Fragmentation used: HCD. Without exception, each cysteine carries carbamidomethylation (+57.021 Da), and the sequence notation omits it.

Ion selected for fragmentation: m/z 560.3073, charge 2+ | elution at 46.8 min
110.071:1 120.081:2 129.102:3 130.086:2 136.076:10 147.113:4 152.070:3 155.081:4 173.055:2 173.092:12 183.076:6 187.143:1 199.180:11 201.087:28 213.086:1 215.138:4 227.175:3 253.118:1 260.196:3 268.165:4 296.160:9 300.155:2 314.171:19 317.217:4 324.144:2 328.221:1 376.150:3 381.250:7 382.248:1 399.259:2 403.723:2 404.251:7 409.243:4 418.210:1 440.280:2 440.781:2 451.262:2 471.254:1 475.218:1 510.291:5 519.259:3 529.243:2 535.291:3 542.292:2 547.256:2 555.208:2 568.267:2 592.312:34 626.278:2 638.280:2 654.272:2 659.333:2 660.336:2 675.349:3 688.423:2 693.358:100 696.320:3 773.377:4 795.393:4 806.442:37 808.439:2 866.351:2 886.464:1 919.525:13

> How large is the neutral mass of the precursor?
Neutral mass: 1118.600 Da; formula: (m/z − 1.00728) × 2.

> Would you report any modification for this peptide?
None.

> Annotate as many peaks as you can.
129.10: y1-H2O, 130.09: y1-NH3, 147.11: y1, 173.09: a2, 183.08: b2-H2O, 187.14: int(IT-CO), 199.18: int(LI-CO), 201.09: b2, 215.14: int(IT), 227.18: int(LI), 260.20: y2, 296.16: b3-H2O, 314.17: b3, 317.22: y3, 328.22: int(LIT), 399.26: int(ALIT), 403.72: y8 2+, 404.25: y4, 409.24: b4-H2O, 451.26: y9-H2O 2+, 510.29: b5-H2O, 535.29: y5, 592.31: y6, 675.35: y7-H2O, 693.36: y7, 806.44: y8, 919.53: y9

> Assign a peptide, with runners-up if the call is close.
EALITGMSGLK
Match probability: 99%
Other contenders: none

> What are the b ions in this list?
b2 and b3.

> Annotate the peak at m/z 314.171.
Peak at m/z 314.171, assigned b3: the first 3 residues (EAL), charge 1+.

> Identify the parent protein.
Sorting nexin-32 (SNX32, Q86XE0), residues 191 to 201.

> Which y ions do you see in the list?
y1, y2, y3, y4, y5, y6, y7, y8 and y9.